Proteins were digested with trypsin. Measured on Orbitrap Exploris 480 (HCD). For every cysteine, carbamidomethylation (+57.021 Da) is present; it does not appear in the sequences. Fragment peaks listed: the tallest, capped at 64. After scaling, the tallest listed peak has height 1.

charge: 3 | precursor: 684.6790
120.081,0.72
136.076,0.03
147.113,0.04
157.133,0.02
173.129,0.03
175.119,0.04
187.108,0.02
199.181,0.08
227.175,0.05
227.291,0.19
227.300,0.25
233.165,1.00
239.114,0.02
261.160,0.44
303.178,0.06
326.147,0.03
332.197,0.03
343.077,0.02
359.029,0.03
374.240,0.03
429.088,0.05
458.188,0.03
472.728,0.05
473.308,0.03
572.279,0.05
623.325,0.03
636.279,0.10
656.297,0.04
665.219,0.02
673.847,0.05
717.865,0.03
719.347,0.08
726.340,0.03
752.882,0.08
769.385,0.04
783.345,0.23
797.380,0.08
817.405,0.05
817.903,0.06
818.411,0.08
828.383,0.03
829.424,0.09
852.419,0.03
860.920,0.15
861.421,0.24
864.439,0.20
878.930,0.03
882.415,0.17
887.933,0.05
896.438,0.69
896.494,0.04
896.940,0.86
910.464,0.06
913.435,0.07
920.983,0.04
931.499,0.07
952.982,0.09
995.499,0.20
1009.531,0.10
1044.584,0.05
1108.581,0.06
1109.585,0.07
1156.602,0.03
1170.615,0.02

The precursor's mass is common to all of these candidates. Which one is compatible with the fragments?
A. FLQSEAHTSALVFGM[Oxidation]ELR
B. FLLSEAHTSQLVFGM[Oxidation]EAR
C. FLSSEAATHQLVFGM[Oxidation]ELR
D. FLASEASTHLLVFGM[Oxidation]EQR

D, that is, FLASEASTHLLVFGM[Oxidation]EQR. Series b and y, matched ions: 5 for A, 5 for B, 9 for C and 18 for D.

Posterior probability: 99%
Annotation:
120.081: imm(F)
175.119: y1
199.181: LL-CO internal
227.175: LL internal
233.165: a2
239.114: TH internal
261.160: b2
303.178: y2
326.147: STH internal
332.197: b3
472.728: b9^2
572.279: y5-CH4SO
623.325: y10^2
636.279: y5
673.847: y11^2
719.347: y6-CH4SO
752.882: y13^2
783.345: y6
817.405: y14^2
817.903: y14^2 isotope
818.411: y7-CH4SO
860.920: y15^2
861.421: y15^2 isotope
864.439: y16-CH4SO^2
882.415: y7
887.933: y16-NH3^2
896.438: y16^2
896.940: y16^2 isotope
920.983: y17-CH4SO^2
931.499: y8-CH4SO
952.982: y17^2
995.499: y8
1044.584: y9-CH4SO
1108.581: y9
1109.585: y9 isotope
1170.615: b11